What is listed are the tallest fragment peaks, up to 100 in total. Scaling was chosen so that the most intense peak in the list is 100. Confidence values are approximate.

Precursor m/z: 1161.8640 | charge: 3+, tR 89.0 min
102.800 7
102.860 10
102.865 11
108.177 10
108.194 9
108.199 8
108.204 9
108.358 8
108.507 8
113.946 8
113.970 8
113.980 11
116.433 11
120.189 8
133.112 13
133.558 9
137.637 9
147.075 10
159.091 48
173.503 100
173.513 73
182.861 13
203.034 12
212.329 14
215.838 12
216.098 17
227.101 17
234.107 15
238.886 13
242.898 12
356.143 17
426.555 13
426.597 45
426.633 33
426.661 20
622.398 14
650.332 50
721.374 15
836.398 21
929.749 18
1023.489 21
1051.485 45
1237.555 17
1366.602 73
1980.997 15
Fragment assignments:
147.08 y(1) +Q
234.11 y(2) +S
650.33 b(4)
721.37 b(5) +A
836.40 b(6) +D
1051.49 b(8) +NT
1237.56 b(9) +W
1366.60 b(10) +E
216.10 y(2)-H2O
1023.49 a(8)
356.14 int(EPE)
159.09 W immonium
First choice: [+229.1629]-GFTDADNTWEPEENLDC[+57.0215]PELIEAFLNSQ (0.90)
Formula: C149[13C]4H224N35[15N]O55S; Intensity explained: 37%; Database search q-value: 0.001; Protein match: Chromobox protein homolog 3 (CBX3, Q13185); Taxon: Homo sapiens; Precursor neutral mass: 3482.570 Da; Order not shown by the fragments: G1-D4, N7-T8, P11-N26

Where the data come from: The sample under study is from Homo sapiens. Recorded for this sample: material: pituitary tumour tissue; clinical group: non-functioning pituitary tumour; extract: TiO2 phosphopeptide enrichment; tmt channels: non-invasive/non-recurrent (126), invasive (127, 129), recurrent (130); fraction: bRPLC fraction 12. The protease used was trypsin. Recorded with HCD fragmentation (instrument: LTQ Orbitrap).